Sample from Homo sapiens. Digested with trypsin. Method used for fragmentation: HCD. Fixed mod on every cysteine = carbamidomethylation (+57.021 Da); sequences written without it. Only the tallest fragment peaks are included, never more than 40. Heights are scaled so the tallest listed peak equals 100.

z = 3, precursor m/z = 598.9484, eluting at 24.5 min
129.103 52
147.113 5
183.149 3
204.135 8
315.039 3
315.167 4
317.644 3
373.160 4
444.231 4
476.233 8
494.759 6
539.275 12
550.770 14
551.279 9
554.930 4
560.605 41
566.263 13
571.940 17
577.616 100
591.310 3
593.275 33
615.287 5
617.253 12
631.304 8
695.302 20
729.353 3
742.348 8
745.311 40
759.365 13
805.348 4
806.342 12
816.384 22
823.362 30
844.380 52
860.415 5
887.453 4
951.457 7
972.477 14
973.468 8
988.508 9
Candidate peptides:
  DSREEQVKQESM(+15.99)QGK - high, 99%
PTMs: oxidation on M12 | Matched intensity: 85% | Protein match: Alsin (ALS2, Q96Q42) | Taxon: Homo sapiens | Neutral mass: 1793.823 Da | Order taken from the database: S2-E5, S11-Q13
Identified fragments:
577.616 → prec-CH4SO³⁺
129.103 → y1-H2O
844.380 → b7
560.605 → y14³⁺
745.311 → b6
593.275 → prec-NH3³⁺
823.362 → y7
816.384 → a7
695.302 → y6
550.770 → b9²⁺
972.477 → b8
566.263 → y5
759.365 → y7-CH4SO
806.342 → y7-NH3
617.253 → b5
476.233 → y8²⁺
204.135 → y2
631.304 → y6-CH4SO
951.457 → y8
147.113 → y1
615.287 → b10²⁺
315.167 → y3-NH3
887.453 → y8-CH4SO
373.160 → b6²⁺
805.348 → y7-H2O
444.231 → y8-CH4SO²⁺